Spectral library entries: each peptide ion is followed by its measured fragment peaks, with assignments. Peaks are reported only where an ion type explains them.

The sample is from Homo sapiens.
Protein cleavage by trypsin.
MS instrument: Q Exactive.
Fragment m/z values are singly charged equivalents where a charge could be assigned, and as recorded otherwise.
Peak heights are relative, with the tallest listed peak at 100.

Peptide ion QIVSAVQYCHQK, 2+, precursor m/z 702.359
101.0719 17 a1+
110.0718 15 immonium H
129.1027 37 y1-H2O+
130.0870 4 y1-NH3+
136.0757 12 immonium Y
147.1131 13 y1+
159.1130 4 internal-VS-CO
169.0976 9 internal-VS-H2O
187.1081 12 internal-VS
200.1399 3 internal-VQ-CO
214.1553 100 a2+
224.1398 31 b2-H2O+
225.1222 3 b2-NH3+
228.1352 3 internal-VQ
241.0758 3 internal-CH
242.1500 35 b2+
257.1616 11 y2-H2O+
258.1449 21 y2-NH3+
266.1247 4 internal-HQ
275.1713 4 y2+
323.2082 13 b3-H2O+
324.1927 12 b3-NH3+
341.2178 3 b3+
404.1410 3 internal-YCH
411.2259 3 b4-NH3+
412.2296 24 y3+
481.2787 3 b5-H2O+
482.2648 4 b5-NH3+
515.2401 16 y4+
678.3070 21 y5+
789.3385 23 y6-NH3+
806.3637 33 y6+
888.4046 5 y7-NH3+
905.4307 36 y7+
974.4814 3 b9-H2O+
976.4659 30 y8+
1063.4998 66 y9+
1162.5673 72 y10+
Chance of being right: 99%